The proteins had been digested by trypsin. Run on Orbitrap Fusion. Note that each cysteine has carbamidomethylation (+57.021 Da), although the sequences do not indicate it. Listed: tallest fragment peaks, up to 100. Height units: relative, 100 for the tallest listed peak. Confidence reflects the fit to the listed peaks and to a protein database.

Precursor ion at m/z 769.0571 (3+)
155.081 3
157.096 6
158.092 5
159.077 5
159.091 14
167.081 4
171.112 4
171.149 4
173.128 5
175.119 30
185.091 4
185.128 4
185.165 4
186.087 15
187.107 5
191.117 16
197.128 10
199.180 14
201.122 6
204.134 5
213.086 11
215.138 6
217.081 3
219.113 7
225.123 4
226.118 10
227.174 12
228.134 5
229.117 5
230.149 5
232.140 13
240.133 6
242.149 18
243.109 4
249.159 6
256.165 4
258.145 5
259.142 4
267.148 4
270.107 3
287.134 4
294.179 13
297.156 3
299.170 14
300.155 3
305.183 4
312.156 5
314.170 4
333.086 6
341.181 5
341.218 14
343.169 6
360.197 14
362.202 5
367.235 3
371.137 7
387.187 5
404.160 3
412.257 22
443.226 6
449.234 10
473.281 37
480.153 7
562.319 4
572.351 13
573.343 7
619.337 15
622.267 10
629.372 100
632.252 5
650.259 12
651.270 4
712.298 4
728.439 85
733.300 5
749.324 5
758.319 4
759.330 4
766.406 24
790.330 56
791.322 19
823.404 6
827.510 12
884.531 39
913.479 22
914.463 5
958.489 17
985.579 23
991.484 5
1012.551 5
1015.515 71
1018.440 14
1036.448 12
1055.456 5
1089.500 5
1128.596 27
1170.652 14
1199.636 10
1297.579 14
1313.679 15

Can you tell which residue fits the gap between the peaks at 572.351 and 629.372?
The two peaks differ by 57.021; this matches glycine (G), residue mass 57.021.

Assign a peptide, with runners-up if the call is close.
AFGCDVVETGVGQTGVVGVIQGR (0.99)

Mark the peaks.
158.092 -> y1-NH3, 159.077 -> int. TG, 175.119 -> y1, 186.087 -> int. GQ, 191.117 -> a2, 201.122 -> int. VE-CO, 219.113 -> b2, 229.117 -> int. VE, 232.140 -> y2, 240.133 -> int. TGV-H2O, 242.149 -> int. IQ, 256.165 -> int. GVV, 258.145 -> int. TGV, 287.134 -> int. GQT, 299.170 -> int. IQG, 314.170 -> int. DVV, 333.086 -> int. GCD, 341.218 -> int. VIQ, 343.169 -> y3-NH3, 360.197 -> y3, 387.187 -> int. VETG, 473.281 -> y4, 480.153 -> int. FGCD, 572.351 -> y5, 622.267 -> a6, 629.372 -> y6, 632.252 -> b6-H2O, 650.259 -> b6, 728.439 -> y7, 749.324 -> b7, 827.510 -> y8, 884.531 -> y9, 985.579 -> y10, 1015.515 -> y20²⁺, 1018.440 -> b10-H2O, 1036.448 -> b10, 1170.652 -> y12
Apparently also in the isolation window: GVM(+15.99)PMHCSANHAVGNPVDTAVFFGLSGTGK/4 at m/z 769.36, with 157.096 -> b2, 204.134 -> y2, 305.183 -> y3, 362.202 -> y4, 449.234 -> y5, 562.319 -> y6, 619.337 -> y7, 766.406 -> y8, 913.479 -> y9